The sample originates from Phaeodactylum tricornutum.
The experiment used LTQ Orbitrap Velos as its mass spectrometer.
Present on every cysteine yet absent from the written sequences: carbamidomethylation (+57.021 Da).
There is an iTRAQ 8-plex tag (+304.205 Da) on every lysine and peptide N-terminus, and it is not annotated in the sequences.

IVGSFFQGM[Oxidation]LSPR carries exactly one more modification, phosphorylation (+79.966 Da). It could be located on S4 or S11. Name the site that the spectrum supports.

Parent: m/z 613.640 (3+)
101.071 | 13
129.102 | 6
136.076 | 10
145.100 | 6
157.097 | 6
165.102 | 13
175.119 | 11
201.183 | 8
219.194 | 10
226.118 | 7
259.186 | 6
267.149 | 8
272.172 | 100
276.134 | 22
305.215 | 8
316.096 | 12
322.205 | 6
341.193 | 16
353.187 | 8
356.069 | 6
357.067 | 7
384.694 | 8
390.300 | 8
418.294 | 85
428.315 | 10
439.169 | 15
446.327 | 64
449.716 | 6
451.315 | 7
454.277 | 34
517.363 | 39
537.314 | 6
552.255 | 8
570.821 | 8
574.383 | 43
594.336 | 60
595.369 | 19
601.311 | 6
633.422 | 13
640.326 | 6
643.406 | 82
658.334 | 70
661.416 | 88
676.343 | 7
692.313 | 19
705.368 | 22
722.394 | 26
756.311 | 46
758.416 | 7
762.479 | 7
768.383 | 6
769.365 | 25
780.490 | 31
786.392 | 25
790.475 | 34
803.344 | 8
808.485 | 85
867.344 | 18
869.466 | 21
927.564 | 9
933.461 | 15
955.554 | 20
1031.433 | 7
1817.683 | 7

The assignment to S11 agrees with b4 at 661.416, y6 at 756.311 and b5 at 808.485, while the assignment to S4 does not. With the modification at S11, the peptide reads IVGSFFQGM[Oxidation]LS[Phospho]PR.

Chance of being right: 99%
Assignments: imm(Q) = 101.071, int. VG-CO = 129.102, int. VG = 157.097, y1 = 175.119, y2 = 272.172, int. FQ = 276.134, cleaved tag = 305.215, y3-H3PO4 = 341.193, a1 = 390.300, b1 = 418.294, y3 = 439.169, y4-H3PO4 = 454.277, b2 = 517.363, y4 = 552.255, b3 = 574.383, y5-H3PO4 = 601.311, a4 = 633.422, b4-H2O = 643.406, y6-H3PO4 = 658.334, b4 = 661.416, y6-CH4SO = 692.313, y6 = 756.311, a5 = 780.490, y7-H3PO4 = 786.392, b5-H2O = 790.475, b5 = 808.485, y7-NH3 = 867.344, a6 = 927.564, y8-H3PO4 = 933.461, b6 = 955.554, y8 = 1031.433